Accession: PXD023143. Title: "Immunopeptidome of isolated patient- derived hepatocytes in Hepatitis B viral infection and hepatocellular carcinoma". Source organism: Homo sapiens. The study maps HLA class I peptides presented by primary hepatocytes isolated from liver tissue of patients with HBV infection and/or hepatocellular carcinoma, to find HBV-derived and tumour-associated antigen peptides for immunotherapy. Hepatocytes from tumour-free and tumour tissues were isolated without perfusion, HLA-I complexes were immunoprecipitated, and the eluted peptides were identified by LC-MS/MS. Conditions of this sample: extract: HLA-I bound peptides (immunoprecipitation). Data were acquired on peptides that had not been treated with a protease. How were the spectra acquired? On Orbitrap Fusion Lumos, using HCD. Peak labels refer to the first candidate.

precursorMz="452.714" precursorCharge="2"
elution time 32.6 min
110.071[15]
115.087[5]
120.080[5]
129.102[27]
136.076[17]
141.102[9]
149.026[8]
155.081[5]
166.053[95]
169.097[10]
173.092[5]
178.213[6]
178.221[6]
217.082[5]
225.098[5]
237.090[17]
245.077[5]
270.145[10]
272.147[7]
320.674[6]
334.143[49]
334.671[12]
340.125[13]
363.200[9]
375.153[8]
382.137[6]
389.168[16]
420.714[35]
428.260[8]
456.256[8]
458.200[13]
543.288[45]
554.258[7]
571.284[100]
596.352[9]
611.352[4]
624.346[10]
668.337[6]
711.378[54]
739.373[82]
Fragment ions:
PA-CO internal: 141.102
y1: 166.053
PA internal: 169.097
y2-CH4SO: 173.092
a2: 217.082
y2: 237.090
b2: 245.077
y3-CH4SO: 270.145
y3: 334.143
b6^2: 334.671
precursor-CH4SO^2: 420.714
ERGL internal: 456.256
b4: 458.200
a5: 543.288
b5-NH3: 554.258
b5: 571.284
y6-CH4SO: 596.352
b6: 668.337
a7: 711.378
b7: 739.373
Proposed peptides:
- DERGLPAM[+15.9949] (almost certain, 99%)
Calculated mass: 903.4120 Da; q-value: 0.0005; From protein: One cut domain family member 2 (ONECUT2, O95948); Position in protein: 200-207; Protein's organism: Homo sapiens; Neutral mass: 903.413 Da; Order not shown by the fragments: D1-E2, R3-G4